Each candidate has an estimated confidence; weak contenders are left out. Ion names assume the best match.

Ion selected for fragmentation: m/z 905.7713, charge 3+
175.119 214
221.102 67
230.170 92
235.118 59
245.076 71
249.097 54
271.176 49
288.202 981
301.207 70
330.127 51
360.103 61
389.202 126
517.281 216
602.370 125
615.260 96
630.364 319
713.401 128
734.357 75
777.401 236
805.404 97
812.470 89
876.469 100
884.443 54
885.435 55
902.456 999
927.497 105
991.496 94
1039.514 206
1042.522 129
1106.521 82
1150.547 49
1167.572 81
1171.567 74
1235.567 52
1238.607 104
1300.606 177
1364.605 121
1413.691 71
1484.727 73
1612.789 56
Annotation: 902.456 y8; 288.202 y2; 630.364 b4; 777.401 b5; 517.281 b3; 175.119 y1; 1039.514 y9; 1300.606 b10-CH4SO; 1042.522 b8-CH4SO; 713.401 b5-CH4SO; 602.370 a4; 1364.605 b10; 927.497 b7-CH4SO; 1238.607 y11; 876.469 b6; 805.404 y7; 615.260 PATTED internal; 991.496 b7; 230.170 cleaved tag; 812.470 b6-CH4SO; 1106.521 b8; 1167.572 y10; 1171.567 b9-CH4SO; 1484.727 b12-CH4SO; 245.076 DE internal; 1413.691 b11-CH4SO; 301.207 b1; 360.103 DDE internal; 235.118 HP internal; 1612.789 b13-CH4SO; 885.435 y8-NH3; 884.443 y8-H2O; 1235.567 b9; 330.127 VDD internal; 1150.547 y10-NH3; 271.176 y2-NH3
ID: (+229.16)-ASEIM(+15.99)VDDEELAQHPATTEDIR 0.99
PTMs: a TMT 6/10/11-plex tag on the N-terminus and oxidation on M5
Elemental formula: C110[13C]4H184N29[15N]O44S
Monoisotopic mass: 2714.2908 Da
Bonds covered: 16 of 21
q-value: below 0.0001
Taxon: Homo sapiens
Precursor neutral mass: 2714.292 Da
Stretches of unproven order: S2-E3, A16-D20

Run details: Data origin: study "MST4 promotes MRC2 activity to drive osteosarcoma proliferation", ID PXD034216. The origin of the sample is Homo sapiens. Sample details: strain: SaOS-2; material: osteosarcoma cells; tmt mix: MST4 overexpression and empty vector control, three replicates each. Enzyme used for proteolysis: trypsin. The spectra come from Orbitrap Fusion, and fragmentation was by HCD.